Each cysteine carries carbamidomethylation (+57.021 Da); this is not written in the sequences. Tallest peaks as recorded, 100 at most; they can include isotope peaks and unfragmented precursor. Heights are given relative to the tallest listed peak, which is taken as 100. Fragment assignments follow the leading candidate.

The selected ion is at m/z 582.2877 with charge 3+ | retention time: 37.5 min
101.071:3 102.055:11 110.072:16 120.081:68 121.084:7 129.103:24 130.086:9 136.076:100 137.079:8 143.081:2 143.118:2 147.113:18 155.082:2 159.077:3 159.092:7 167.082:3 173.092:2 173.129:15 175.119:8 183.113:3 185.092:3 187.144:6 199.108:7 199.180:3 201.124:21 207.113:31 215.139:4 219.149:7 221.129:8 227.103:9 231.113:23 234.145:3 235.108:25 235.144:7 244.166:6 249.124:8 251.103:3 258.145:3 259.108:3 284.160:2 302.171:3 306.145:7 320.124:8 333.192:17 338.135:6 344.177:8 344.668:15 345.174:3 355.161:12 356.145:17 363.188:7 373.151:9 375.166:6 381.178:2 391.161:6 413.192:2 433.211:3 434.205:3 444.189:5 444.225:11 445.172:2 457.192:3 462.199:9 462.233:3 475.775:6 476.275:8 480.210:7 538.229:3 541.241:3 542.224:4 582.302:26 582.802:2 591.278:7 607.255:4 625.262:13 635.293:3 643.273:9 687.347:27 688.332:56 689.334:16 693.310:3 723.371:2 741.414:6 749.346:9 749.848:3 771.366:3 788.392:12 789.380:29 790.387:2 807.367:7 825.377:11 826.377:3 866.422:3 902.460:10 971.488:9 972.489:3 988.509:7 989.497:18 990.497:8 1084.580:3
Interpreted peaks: 136.08 -> immonium Y | 688.33 -> y(5)+ | 207.11 -> a(2)+ | 789.38 -> y(6)+ | 235.11 -> b(2)+ | 129.10 -> y(1)-H2O+ | 201.12 -> int. LS | 147.11 -> y(1)+ | 989.50 -> y(8)+ | 333.19 -> y(2)+ | 356.15 -> int. PEQ[Deamidated] | 689.33 -> y(5)+ iso1 | 344.67 -> y(5)++ | 173.13 -> int. LS-CO | 625.26 -> b(6)-H2O+ | 825.38 -> b(8)-H2O+ | 102.06 -> immonium E | 444.23 -> y(3)-H2O+ | 902.46 -> y(7)+ | 462.20 -> b(5)-H2O+ | 227.10 -> int. PE | 130.09 -> y(1)-NH3+ | 643.27 -> b(6)+ | 971.49 -> y(8)-H2O+ | 137.08 -> immonium Y iso1 | 320.12 -> int. SSY-H2O | 990.50 -> y(8)+ iso1 | 199.11 -> int. TP | 159.09 -> immonium W | 591.28 -> y(4)+ | 480.21 -> b(5)+ | 306.15 -> b(3)+ | 375.17 -> b(4)-H2O+ | 187.14 -> int. LT-CO | 338.14 -> int. SSY | 542.22 -> int. PEQ[Deamidated]W | 215.14 -> int. LT | 972.49 -> y(8)-H2O+ iso1 | 159.08 -> int. AS | 183.11 -> int. LS-H2O | 302.17 -> int. SLT | 462.23 -> y(3)+ | 457.19 -> int. TPEQ[Deamidated] | 771.37 -> y(6)-H2O+ | 826.38 -> b(8)-H2O+ iso1 | 251.10 -> int. SY | 345.17 -> y(5)++ iso1 | 284.16 -> int. SLT-H2O | 143.08 -> int. AA | 445.17 -> int. EQ[Deamidated]W | 790.39 -> y(6)+ iso1
Candidate: YAASSYLSLTPEQ[Deamidated]WK (0.99)
Modified residues: deamidation on Q13
Calculated monoisotopic mass: 1743.8356 Da
Bond coverage: 12 of 14
Residues the ladder does not order: Y1-A2

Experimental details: Species sampled: Homo sapiens. Recorded for this sample: material: blood plasma; clinical group: obesity; extract: undepleted plasma digest. Digested with trypsin. Fragmentation by HCD.